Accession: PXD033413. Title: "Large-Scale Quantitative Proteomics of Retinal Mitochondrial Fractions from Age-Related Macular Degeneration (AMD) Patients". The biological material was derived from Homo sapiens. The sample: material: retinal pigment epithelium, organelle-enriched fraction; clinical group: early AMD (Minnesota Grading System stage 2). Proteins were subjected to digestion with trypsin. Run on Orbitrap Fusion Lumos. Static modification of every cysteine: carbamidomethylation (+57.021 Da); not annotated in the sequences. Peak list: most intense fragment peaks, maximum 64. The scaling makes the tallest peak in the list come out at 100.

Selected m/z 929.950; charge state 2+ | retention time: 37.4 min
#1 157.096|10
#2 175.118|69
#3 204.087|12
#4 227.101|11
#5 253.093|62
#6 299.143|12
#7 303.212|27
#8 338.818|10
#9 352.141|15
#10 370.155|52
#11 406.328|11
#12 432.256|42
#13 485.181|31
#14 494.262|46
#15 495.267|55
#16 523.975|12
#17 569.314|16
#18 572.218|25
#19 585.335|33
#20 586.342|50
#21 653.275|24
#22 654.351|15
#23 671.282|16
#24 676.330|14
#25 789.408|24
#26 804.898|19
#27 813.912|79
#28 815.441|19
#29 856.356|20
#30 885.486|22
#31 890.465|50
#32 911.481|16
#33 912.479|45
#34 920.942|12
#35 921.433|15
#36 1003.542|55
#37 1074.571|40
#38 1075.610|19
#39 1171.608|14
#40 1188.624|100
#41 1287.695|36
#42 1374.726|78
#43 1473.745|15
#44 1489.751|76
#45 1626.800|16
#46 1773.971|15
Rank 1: TMHDSVNALTLEDEKR, 0.99
Formula: C76H127N23O29S | Explained intensity: 69% | Protein's organism: Homo sapiens | Precursor neutral mass: 1857.885 Da | Order taken from the database: T1-M2, E12-D13
Annotation:
- y1 +R, 175.12
- y2 +K, 303.21
- y3 +E, 432.26
- y5 +ED, 676.33
- y6 +L, 789.41
- y7 +T, 890.47
- y8 +L, 1003.54
- y9 +A, 1074.57
- y10 +N, 1188.62
- y11 +V, 1287.70
- y12 +S, 1374.73
- y13 +D, 1489.75
- y14 +H, 1626.80
- y14^2, 813.91
- b3 +TMH, 370.16
- b4 +D, 485.18
- b5 +S, 572.22
- b6 +V, 671.28
- b8 +NA, 856.36
- y10-NH3, 1171.61
- y14-H2O^2, 804.90
- b3-H2O, 352.14
- b6-H2O, 653.28
- prec-H2O^2, 920.94
- prec-NH3^2, 921.43
- int(HD), 253.09